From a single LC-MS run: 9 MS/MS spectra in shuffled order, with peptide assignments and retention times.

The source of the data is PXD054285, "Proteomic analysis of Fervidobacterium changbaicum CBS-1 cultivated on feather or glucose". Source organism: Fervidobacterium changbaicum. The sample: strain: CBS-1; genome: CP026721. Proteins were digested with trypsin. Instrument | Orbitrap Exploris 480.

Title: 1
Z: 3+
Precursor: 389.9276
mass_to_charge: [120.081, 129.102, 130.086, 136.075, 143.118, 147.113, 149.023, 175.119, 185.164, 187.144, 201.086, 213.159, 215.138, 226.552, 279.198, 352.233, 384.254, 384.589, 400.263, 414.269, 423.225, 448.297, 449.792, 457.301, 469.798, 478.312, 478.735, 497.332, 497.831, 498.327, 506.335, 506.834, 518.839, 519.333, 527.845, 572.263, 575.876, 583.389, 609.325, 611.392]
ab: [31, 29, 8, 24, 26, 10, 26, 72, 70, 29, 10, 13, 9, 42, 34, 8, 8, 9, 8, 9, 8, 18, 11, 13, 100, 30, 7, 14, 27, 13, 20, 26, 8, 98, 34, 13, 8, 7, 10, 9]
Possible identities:
* LVLRELIRR | 0.95
Interpreted peaks: y1 +R at 175.12; y4(2+) +LIR at 279.20; y7(2+) +LRE at 478.31; y8(2+) +V at 527.85; y8(3+) at 352.23; b2 +LV at 213.16; b5 +LRE at 611.39; b8(2+) +LIR at 497.33; y7-NH3(2+) at 469.80; y8-H2O(2+) at 518.84; y8-NH3(2+) at 519.33; a2 at 185.16; a5 at 583.39; precursor-NH3(3+) at 384.25; precursor-NH3(3+) M+1 at 384.59
Elution time: 43.5 minutes

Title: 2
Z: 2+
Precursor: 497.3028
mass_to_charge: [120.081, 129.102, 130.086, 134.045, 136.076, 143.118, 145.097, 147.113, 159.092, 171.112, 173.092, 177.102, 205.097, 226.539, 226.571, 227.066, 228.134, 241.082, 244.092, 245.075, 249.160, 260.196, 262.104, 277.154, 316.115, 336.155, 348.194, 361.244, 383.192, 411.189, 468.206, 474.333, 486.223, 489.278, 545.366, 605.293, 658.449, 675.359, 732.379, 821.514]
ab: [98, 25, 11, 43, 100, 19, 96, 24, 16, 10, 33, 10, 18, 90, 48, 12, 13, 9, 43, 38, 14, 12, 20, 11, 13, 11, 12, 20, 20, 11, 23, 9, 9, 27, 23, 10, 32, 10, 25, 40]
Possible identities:
* TAYLAITLK | 0.99
Interpreted peaks: y1 +K at 147.11; y2 +L at 260.20; y3 +T at 361.24; y4 +I at 474.33; y5 +A at 545.37; y6 +L at 658.45; y7 +Y at 821.51; b2 +TA at 173.09; b3 +Y at 336.16; y1-H2O at 129.10; y1-NH3 at 130.09; a2 at 145.10; AYL internal at 348.19; imm Y at 136.08
Elution time: 66.3 minutes

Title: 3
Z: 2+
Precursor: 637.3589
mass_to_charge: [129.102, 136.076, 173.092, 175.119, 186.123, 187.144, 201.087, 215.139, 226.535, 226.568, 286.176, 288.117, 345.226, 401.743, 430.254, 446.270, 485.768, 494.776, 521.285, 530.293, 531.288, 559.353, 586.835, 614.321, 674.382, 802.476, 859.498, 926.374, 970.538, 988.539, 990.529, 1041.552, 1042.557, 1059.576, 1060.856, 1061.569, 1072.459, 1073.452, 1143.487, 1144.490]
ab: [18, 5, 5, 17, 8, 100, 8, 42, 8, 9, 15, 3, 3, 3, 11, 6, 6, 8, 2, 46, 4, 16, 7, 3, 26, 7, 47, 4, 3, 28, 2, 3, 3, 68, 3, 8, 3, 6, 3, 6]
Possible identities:
* TIAEGKDLTAVR | 0.99
Interpreted peaks: y1 +R at 175.12; y3 +AV at 345.23; y4 +T at 446.27; y5 +L at 559.35; y6 +D at 674.38; y7 +K at 802.48; y7(2+) at 401.74; y8 +G at 859.50; y8(2+) at 430.25; y9 +E at 988.54; y9(2+) at 494.78; y10 +A at 1059.58; y10(2+) at 530.29; y11(2+) +I at 586.84; b2 +TI at 215.14; b3 +A at 286.18; y9-H2O at 970.54; y9-H2O(2+) at 485.77; y10-NH3 at 1042.56; y10-H2O(2+) at 521.29; a2 at 187.14; TA internal at 173.09; GK internal at 186.12; AE internal at 201.09
Elution time: 29.5 minutes

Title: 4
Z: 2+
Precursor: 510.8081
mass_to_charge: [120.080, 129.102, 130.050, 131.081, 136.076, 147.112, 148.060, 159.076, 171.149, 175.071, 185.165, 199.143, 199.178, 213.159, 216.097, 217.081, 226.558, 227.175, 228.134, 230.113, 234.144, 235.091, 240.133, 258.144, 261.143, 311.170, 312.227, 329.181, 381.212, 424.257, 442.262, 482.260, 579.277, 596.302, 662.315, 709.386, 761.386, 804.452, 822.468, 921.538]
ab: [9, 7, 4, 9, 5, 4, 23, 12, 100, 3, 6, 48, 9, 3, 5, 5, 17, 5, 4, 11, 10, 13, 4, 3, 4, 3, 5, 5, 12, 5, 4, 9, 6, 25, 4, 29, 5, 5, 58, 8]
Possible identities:
* VVLLNTFSK | 0.99
Interpreted peaks: y1 +K at 147.11; y2 +S at 234.14; y3 +F at 381.21; y4 +T at 482.26; y5 +N at 596.30; y6 +L at 709.39; y7 +L at 822.47; y8 +V at 921.54; b2 +VV at 199.14; b3 +L at 312.23; y1-H2O at 129.10; y5-NH3 at 579.28; y7-H2O at 804.45; a2 at 171.15; VL-CO internal at 185.17; LL-CO internal at 199.18; VL internal at 213.16; NT internal at 216.10; LL internal at 227.18; LN internal at 228.13; LNT-H2O internal at 311.17; LNT internal at 329.18; LLNT internal at 442.26; imm F at 120.08
Elution time: 62.7 minutes

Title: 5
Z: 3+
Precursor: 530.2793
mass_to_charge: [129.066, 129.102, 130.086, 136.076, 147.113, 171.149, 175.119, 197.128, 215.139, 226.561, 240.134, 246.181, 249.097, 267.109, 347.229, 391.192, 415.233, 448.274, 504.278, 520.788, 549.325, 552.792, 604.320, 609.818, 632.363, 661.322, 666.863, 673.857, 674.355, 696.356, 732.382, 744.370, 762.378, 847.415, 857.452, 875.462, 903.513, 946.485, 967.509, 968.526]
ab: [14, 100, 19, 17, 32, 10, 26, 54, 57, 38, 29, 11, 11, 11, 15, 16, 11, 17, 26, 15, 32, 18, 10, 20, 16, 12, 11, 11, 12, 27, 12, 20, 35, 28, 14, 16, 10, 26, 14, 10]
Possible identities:
* EIIEHGTIM[Oxidation]TTTVK | 0.99
Interpreted peaks: y1 +K at 147.11; y2 +V at 246.18; y3 +T at 347.23; y4 +T at 448.27; y5 +T at 549.33; y6 +M[Oxidation] at 696.36; y9 +GTI at 967.51; y10(2+) +H at 552.79; y12(2+) +IE at 673.86; y1-H2O at 129.10; y1-NH3 at 130.09; y6-CH4SO at 632.36; y9-CH4SO at 903.51; y10-CH4SO(2+) at 520.79; b5-H2O at 604.32; b6-H2O at 661.32; b7-H2O at 762.38; b8-H2O at 875.46; a2 at 215.14; y12(2+) M+1 at 674.36
Apparently also in the isolation window: EKISGKVDEVITDR (3+, m/z 530.29): y1 at 175.12; y3 at 391.19; y4 at 504.28; y7 at 847.42; y8 at 946.49
Elution time: 33.7 minutes

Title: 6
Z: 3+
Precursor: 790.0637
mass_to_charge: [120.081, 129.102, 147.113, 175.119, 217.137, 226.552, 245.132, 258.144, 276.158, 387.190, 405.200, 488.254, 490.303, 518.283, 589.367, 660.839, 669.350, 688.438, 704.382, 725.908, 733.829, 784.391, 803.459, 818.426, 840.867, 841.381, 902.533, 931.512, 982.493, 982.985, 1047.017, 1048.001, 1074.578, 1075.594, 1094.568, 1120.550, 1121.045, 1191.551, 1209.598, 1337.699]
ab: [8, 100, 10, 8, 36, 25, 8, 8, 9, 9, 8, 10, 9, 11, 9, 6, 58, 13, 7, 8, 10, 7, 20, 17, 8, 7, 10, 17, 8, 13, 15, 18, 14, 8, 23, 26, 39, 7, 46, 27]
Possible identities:
* KFEAEREEFQGDVDVVLTTR | 0.99
Interpreted peaks: y1 +R at 175.12; y4 +LTT at 490.30; y5 +V at 589.37; y6 +V at 688.44; y7 +D at 803.46; y8 +V at 902.53; y10 +GD at 1074.58; y17(2+) at 982.49; y19(2+) +FE at 1120.55; b12(2+) at 733.83; b14(2+) +VD at 840.87; b18(2+) at 1047.02; precursor-NH3(3+) at 784.39; imm F at 120.08; y19(2+) M+1 at 1121.05
Elution time: 67.2 minutes

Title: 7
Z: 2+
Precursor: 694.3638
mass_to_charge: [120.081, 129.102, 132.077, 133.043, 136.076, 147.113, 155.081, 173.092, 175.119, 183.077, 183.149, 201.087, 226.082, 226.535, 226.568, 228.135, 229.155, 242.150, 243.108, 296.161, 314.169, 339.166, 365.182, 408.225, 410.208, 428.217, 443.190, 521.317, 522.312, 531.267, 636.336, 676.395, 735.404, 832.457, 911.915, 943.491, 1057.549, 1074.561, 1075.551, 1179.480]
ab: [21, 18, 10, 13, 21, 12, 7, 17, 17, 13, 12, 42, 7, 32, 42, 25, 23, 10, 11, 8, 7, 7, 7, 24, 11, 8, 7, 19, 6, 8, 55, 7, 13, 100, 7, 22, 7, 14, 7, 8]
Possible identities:
* EALNQPVDLGGFK | 0.99
Interpreted peaks: y1 +K at 147.11; y4 +GGF at 408.23; y5 +L at 521.32; y6 +D at 636.34; y7 +V at 735.40; y8 +P at 832.46; y10 +NQ at 1074.56; b2 +EA at 201.09; b3 +L at 314.17; b4 +N at 428.22; y1-H2O at 129.10; y9-NH3 at 943.49; b2-H2O at 183.08; b3-H2O at 296.16; b4-H2O at 410.21; a2 at 173.09; LN internal at 228.14; NQ internal at 243.11; imm F at 120.08
Elution time: 67.4 minutes

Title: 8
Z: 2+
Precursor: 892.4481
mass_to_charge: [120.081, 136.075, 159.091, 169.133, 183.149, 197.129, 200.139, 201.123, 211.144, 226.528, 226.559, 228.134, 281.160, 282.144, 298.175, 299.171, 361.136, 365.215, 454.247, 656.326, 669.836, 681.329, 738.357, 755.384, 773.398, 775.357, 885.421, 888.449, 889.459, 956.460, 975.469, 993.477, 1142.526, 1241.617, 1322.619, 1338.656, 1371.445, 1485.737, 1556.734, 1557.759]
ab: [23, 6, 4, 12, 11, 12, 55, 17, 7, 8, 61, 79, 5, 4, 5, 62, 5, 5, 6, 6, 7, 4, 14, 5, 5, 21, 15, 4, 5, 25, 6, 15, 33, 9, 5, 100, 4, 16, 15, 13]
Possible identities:
* NIAFPVWAFGYQQSR | 0.99
Interpreted peaks: y5 at 681.33; y6 +G at 738.36; y7 +F at 885.42; y8 +A at 956.46; y9 +W at 1142.53; y10 +V at 1241.62; y11 +P at 1338.66; y11(2+) at 669.84; y12 +F at 1485.74; y13 +A at 1556.73; b2 +NI at 228.13; b3 +A at 299.17; b3-H2O at 281.16; b3-NH3 at 282.14; a2 at 200.14; PV-CO internal at 169.13; PV internal at 197.13; PVWA internal at 454.25; imm F at 120.08; imm Y at 136.08; imm W at 159.09
Elution time: 98.5 minutes

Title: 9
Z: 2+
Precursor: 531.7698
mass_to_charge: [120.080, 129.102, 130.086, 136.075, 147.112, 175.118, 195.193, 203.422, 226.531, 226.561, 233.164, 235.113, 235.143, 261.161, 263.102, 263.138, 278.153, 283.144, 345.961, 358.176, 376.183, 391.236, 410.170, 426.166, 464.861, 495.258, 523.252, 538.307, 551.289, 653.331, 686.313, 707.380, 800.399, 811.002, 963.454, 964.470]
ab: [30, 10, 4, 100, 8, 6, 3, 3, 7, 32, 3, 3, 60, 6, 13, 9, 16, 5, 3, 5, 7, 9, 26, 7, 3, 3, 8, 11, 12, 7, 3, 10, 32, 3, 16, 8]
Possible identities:
* VYFDFLMK | 0.99
Interpreted peaks: y1 +K at 147.11; y2 +M at 278.15; y3 +L at 391.24; y4 +F at 538.31; y5 +D at 653.33; y6 +F at 800.40; y7 +Y at 963.45; b2 +VY at 263.14; y1-H2O at 129.10; y1-NH3 at 130.09; a2 at 235.14; precursor-NH3(2+) at 523.25; FL-CO internal at 233.16; FL internal at 261.16; FD internal at 263.10; DFL internal at 376.18; FDF internal at 410.17; YFD internal at 426.17; imm F at 120.08; imm Y at 136.08
Elution time: 90.8 minutes